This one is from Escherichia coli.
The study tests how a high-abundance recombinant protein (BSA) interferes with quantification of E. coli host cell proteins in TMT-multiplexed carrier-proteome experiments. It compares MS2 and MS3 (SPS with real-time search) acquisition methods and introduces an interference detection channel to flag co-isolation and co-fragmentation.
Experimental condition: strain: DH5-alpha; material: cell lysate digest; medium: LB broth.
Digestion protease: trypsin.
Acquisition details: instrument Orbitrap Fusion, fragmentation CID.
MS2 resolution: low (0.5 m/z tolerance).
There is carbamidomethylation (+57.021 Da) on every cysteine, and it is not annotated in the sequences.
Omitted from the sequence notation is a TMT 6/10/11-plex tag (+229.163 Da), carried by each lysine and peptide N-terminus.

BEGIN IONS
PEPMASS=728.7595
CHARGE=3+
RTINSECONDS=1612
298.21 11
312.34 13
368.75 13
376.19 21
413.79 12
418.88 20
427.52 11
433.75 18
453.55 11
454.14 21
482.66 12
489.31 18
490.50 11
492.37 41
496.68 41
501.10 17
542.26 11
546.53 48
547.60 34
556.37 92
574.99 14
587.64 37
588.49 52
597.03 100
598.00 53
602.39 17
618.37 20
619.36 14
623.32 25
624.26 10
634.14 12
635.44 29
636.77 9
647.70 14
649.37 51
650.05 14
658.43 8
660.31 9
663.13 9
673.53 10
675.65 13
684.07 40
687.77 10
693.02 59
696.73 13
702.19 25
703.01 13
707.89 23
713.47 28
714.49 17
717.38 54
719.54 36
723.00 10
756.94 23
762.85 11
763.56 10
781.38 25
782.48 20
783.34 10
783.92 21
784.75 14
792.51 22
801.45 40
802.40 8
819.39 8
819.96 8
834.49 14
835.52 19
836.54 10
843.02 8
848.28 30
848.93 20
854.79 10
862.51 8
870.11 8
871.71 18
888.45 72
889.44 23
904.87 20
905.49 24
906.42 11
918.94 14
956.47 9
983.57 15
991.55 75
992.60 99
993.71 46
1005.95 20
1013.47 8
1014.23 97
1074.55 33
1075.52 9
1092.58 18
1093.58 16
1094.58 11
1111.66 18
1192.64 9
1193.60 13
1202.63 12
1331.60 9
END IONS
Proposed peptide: AQGHIVAGQTPLYEIK via the M+1 peak
ID confidence: 0.20
Other candidates: AQ[Deamidated]GHIVAGQTPLYEIK, probability 0.15; AQGHIVAGQ[Deamidated]TPLYEIK, probability 0.15
Precursor neutral mass: 2183.257 Da (M+1 peak)
Identified fragments (best match): [(597.03, "b10^2"), (991.55, "y6"), (888.45, "b7-18"), (693.02, "b12-18^2"), (546.53, "b9^2"), (848.28, "b14^2"), (781.38, "y4"), (623.32, "b4"), (702.19, "b12^2"), (889.44, "b7-18 13C"), (376.19, "y1"), (618.37, "y3"), (835.52, "b6"), (489.31, "y2"), (1092.58, "y7"), (1093.58, "y7 13C"), (312.34, "b4^2"), (368.75, "b5^2"), (624.26, "b4 13C"), (836.54, "b6 13C"), (1192.64, "b10")]